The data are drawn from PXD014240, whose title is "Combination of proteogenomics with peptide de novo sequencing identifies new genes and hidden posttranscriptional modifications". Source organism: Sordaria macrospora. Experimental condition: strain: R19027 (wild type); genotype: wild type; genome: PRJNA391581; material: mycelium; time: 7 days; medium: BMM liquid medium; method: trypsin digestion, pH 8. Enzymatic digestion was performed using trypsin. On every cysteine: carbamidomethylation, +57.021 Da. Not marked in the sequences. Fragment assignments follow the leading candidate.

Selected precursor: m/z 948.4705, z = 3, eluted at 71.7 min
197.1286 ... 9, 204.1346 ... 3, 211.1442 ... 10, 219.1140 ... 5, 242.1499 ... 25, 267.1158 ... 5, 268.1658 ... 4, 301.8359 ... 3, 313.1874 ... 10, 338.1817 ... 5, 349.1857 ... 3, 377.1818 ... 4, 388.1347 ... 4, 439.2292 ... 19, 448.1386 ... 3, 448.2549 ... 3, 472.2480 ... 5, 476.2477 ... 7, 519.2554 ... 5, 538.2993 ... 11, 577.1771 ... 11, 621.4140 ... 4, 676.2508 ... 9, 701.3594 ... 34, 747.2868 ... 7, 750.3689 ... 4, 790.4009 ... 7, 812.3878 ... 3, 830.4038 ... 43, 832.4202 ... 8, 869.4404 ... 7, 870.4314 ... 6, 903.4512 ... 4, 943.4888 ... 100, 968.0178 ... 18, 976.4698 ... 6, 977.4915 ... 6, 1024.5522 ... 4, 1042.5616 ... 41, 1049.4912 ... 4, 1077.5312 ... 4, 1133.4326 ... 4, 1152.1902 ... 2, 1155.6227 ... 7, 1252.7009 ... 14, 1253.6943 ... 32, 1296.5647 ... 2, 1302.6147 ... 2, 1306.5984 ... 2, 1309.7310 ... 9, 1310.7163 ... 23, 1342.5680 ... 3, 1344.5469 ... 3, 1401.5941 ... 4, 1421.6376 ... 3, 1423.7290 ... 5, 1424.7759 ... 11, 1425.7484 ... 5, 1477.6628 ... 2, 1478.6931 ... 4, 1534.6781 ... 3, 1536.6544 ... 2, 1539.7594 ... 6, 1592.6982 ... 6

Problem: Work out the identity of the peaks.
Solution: 338.1817 [y2 +YR]; 439.2292 [y3 +T]; 538.2993 [y4 +V]; 701.3594 [y5 +Y]; 830.4038 [y6 +E]; 943.4888 [y7 +L]; 472.2480 [y7^2+]; 1042.5616 [y8 +V]; 1155.6227 [y9 +L]; 1252.7009 [y10 +P]; 1309.7310 [y11 +G]; 242.1499 [b3 +AAV]; 313.1874 [b4 +A]; 476.2477 [b5 +Y]; 790.4009 [b8 +GKE]; 976.4698 [b9 +W]; 1077.5312 [b10 +T]; 1534.6781 [b14]; 812.3878 [y6-18]; 1024.5522 [y8-18]; 448.2549 [a5]; 211.1442 [int PL]; 268.1658 [int GPL]; 349.1857 [int YGK]

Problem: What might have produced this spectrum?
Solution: AAVAYGKEWTNNDNGPLVLEYVTYR, 99%

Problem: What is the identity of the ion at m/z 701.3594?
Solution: What appears at m/z 701.3594 is y5, namely the last 5 residues (YVTYR), charge 1+.

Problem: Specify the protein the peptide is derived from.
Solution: Pyruvate dehydrogenase E1 component subunit alpha, mitochondrial (SMACR_05316, A0A8S8ZWJ1), residues 290 to 314.

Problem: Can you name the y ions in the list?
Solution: y2, y3, y4, y5, y6, y7, y8, y9, y10 and y11.